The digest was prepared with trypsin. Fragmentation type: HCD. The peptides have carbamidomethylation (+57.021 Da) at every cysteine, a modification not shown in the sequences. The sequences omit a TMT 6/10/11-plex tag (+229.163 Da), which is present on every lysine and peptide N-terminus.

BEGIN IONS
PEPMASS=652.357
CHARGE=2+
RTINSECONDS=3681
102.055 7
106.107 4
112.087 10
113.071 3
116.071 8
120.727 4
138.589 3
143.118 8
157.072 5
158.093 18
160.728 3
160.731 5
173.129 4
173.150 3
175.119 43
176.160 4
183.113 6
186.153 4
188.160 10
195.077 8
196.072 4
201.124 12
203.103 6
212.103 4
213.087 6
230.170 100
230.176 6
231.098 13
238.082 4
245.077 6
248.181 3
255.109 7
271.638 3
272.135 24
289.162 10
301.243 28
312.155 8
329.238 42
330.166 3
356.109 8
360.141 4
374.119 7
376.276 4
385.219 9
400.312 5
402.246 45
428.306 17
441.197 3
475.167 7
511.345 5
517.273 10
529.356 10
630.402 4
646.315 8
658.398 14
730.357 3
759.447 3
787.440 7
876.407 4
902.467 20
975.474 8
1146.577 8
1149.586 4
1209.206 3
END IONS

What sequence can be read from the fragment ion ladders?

Precursor m/z = 652.357, charge = 2+, neutral mass = 1302.699 Da.

We read the y series from the C-terminus, starting from water plus a proton (19.018):
y1 175.119: +156.101 = R
y2 289.162: +114.043 = N
y3 402.246: +113.084 = L/I
y4 517.273: +115.027 = D
y5 646.315: +129.042 = E
y7 876.407: +230.092 = tentatively E + T, or M + V, order unknown
y8 975.474: +99.067 = V
Subtract the last y ion from the whole peptide (MH+): 328.23 = V with the terminal +229.16

The b ladder begins at 1.007 (a proton) and is read from the N-terminus:
b1 329.238: +328.231 = V with the terminal +229.16
b2 428.306: +99.068 = V
b3 529.356: +101.050 = T
b4 658.398: +129.042 = E
b5 787.440: +129.042 = E
b6 902.467: +115.027 = D
From the end of the b ladder to the whole peptide (MH+, less water): 383.23 = a gap of unknown composition

The assignment is VVTEEDINR, and calculation gives its mass as 1302.698 Da. The steps do not tell L from I, so the letters chosen there are not shown by the ladders.

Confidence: 0.99
Peak annotations: immonium E (102.055), immonium R-NH3 (112.087), y1-NH3 (158.093), int VT-CO (173.129), y1 (175.119), int VT-H2O (183.113), int VT (201.124), int TE-CO (203.103), int TE-H2O (213.087), cleaved tag (230.170), int TE (231.098), int ED (245.077), y2-NH3 (272.135), y2 (289.162), a1 (301.243), int VTE-H2O (312.155), b1 (329.238), int VTE (330.166), int EED-H2O (356.109), int TEE (360.141), int EED (374.119), y3-NH3 (385.219), a2 (400.312), y3 (402.246), b2 (428.306), int TEED (475.167), b3-H2O (511.345), y4 (517.273), b3 (529.356), a4 (630.402), y5 (646.315), b4 (658.398), a5 (759.447), b5 (787.440), y7 (876.407), b6 (902.467), y8 (975.474)